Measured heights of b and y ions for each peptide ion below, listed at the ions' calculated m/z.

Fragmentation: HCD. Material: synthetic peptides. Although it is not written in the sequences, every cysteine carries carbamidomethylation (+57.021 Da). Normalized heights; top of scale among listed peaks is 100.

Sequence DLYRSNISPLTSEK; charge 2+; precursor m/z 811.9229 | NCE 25
Mz 147.11 Int 33 y1
Mz 229.12 Int 5 b2
Mz 276.16 Int 14 y2
Mz 363.19 Int 41 y3
Mz 464.24 Int 34 y4
Mz 475.24 Int 4 b8 2+
Mz 523.77 Int 6 b9 2+
Mz 548.28 Int 6 b4
Mz 580.31 Int 6 b10 2+
Mz 630.83 Int 11 b11 2+
Mz 674.37 Int 49 y6
Mz 697.87 Int 11 y12 2+
Mz 749.36 Int 6 b6
Mz 754.41 Int 100 y13 2+
Mz 761.40 Int 33 y7
Mz 862.44 Int 39 b7
Mz 874.49 Int 4 y8
Mz 949.47 Int 70 b8
Mz 988.53 Int 3 y9
Mz 1075.56 Int 9 y10
Mz 1159.61 Int 25 b10
Mz 1260.66 Int 16 b11
Mz 1347.69 Int 9 b12
Mz 1476.73 Int 9 b13

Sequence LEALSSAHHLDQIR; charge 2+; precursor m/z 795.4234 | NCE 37
Mz 175.12 Int 29 y1
Mz 243.13 Int 100 b2
Mz 288.20 Int 5 y2
Mz 314.17 Int 73 b3
Mz 416.26 Int 63 y3
Mz 427.26 Int 4 b4
Mz 459.75 Int 14 y7 2+
Mz 495.27 Int 3 y8 2+
Mz 531.29 Int 21 y4
Mz 538.78 Int 6 y9 2+
Mz 582.30 Int 12 y10 2+
Mz 638.84 Int 6 y11 2+
Mz 644.37 Int 43 y5
Mz 672.36 Int 2 b7
Mz 674.36 Int 10 y12 2+
Mz 738.88 Int 2 y13 2+
Mz 781.43 Int 78 y6
Mz 809.42 Int 4 b8
Mz 918.49 Int 41 y7
Mz 946.47 Int 4 b9
Mz 989.53 Int 19 y8
Mz 1059.56 Int 4 b10
Mz 1076.56 Int 22 y9
Mz 1163.59 Int 46 y10
Mz 1174.59 Int 3 b11
Mz 1276.68 Int 12 y11
Mz 1302.64 Int 2 b12
Mz 1347.71 Int 13 y12

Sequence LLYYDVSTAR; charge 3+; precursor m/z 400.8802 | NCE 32
Mz 175.12 Int 100 y1
Mz 227.18 Int 24 b2
Mz 246.16 Int 4 y2
Mz 347.20 Int 3 y3
Mz 390.24 Int 5 b3
Mz 434.24 Int 11 y4
Mz 533.30 Int 2 y5
Mz 648.33 Int 1 y6
Mz 811.39 Int 2 y7

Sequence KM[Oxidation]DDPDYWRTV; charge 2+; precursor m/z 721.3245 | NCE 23
Mz 276.14 Int 5 b2
Mz 375.24 Int 7 y3
Mz 391.16 Int 9 b3
Mz 506.19 Int 78 b4
Mz 561.31 Int 7 y4
Mz 612.26 Int 9 b9 2+
Mz 657.28 Int 7 y10 2+
Mz 662.78 Int 7 b10 2+
Mz 718.27 Int 20 b6
Mz 724.38 Int 30 y5
Mz 881.33 Int 6 b7
Mz 936.46 Int 100 y7
Mz 1051.48 Int 11 y8
Mz 1166.51 Int 19 y9
Mz 1313.55 Int 26 y10

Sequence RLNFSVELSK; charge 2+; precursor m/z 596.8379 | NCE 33
Mz 147.11 Int 25 y1
Mz 234.14 Int 45 y2
Mz 309.67 Int 3 b5 2+
Mz 347.23 Int 12 y3
Mz 423.73 Int 3 b7 2+
Mz 476.27 Int 5 y4
Mz 531.30 Int 5 b4
Mz 618.34 Int 15 b5
Mz 717.40 Int 29 b6
Mz 846.45 Int 100 b7
Mz 959.53 Int 34 b8
Mz 1046.56 Int 18 b9